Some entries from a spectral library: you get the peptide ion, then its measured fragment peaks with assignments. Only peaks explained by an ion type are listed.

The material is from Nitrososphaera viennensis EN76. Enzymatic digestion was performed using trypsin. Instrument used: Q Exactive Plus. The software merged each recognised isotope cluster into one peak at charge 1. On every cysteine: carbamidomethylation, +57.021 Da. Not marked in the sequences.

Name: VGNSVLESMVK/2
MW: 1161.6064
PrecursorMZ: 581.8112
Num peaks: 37
84.081 4 imm. K-NH3
86.097 19 imm. L/I
87.056 25 imm. N
104.053 2 imm. M
129.103 27 a2
130.086 7 y1-NH3
147.113 26 y1
157.097 36 b2
172.072 5 int(GN)
174.088 6 int(NS-CO)
184.073 3 int(NS-H2O)
185.165 2 int(VL-CO)
187.108 5 int(SV)
202.083 12 int(NS)
213.160 1 int(VL)
219.080 3 int(SM)
241.092 8 int(GNS-H2O)
243.135 2 int(LE)
246.182 12 y2
259.105 3 int(GNS)
271.141 18 b3
330.168 3 int(LES)
340.162 16 b4-H2O
341.146 9 b4-NH3
348.122 3 int(ESM)
358.172 13 b4
377.222 5 y3
439.230 3 b5-H2O
447.193 2 int(ESMV)
464.253 25 y4
593.295 28 y5
706.380 100 y6
805.448 40 y7
892.480 28 y8
1006.521 13 y9
1046.518 8 y10-NH3
1063.538 38 y10
Confidence: 99%

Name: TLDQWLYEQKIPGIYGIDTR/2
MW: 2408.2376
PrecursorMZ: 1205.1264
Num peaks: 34
175.120 4 y1
187.145 1 a2
215.139 5 b2
244.093 3 int(DQ)
276.167 46 y2
330.167 2 b3
391.196 2 y3
421.171 1 int(YEQ)
430.174 2 int(DQW)
458.225 5 b4
561.302 2 y5
616.307 2 a5
626.293 7 b5-H2O
644.309 9 b5
724.367 9 y6
739.375 4 b6-H2O
757.388 5 b6
894.460 2 y8
902.447 2 b7-H2O
920.456 2 b7
991.521 100 y9
1031.482 1 b8-H2O
1089.560 1 y18-NH3²⁺
1104.608 21 y10
1232.707 11 y11
1305.671 2 b10
1343.743 2 y12-NH3
1360.760 14 y12
1401.719 2 b11-NH3
1418.734 32 b11
1489.793 10 y13
1652.869 27 y14
1765.938 7 y15
2409.248 40 p
Confidence: 99%

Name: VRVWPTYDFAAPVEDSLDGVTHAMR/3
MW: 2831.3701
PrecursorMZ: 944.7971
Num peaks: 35
197.128 12 int(PV)
219.112 1 int(FA)
306.160 2 y2
326.171 7 int(PVE)
377.198 8 y3
386.200 1 y7²⁺
441.196 15 int(PVED)
443.714 1 y8²⁺
477.198 4 int(PTYD)
514.256 6 y4
528.228 3 int(PVEDS)
541.324 16 b4
582.795 3 b9²⁺
615.302 19 y5
739.427 2 b6
753.389 2 y7-H2O
754.377 1 y7-NH3
771.390 36 y7
886.421 39 y8
902.496 2 b7
999.510 15 y9
1017.515 46 b8
1086.541 20 y10
1164.590 10 b9
1201.559 22 y11
1207.627 3 a10
1235.620 5 b10
1278.659 26 a11
1306.661 100 b11
1330.611 17 y12
1429.679 8 y13
1502.788 3 b13
1509.712 3 y14-NH3
1526.730 89 y14
1597.773 3 y15
Confidence: 99%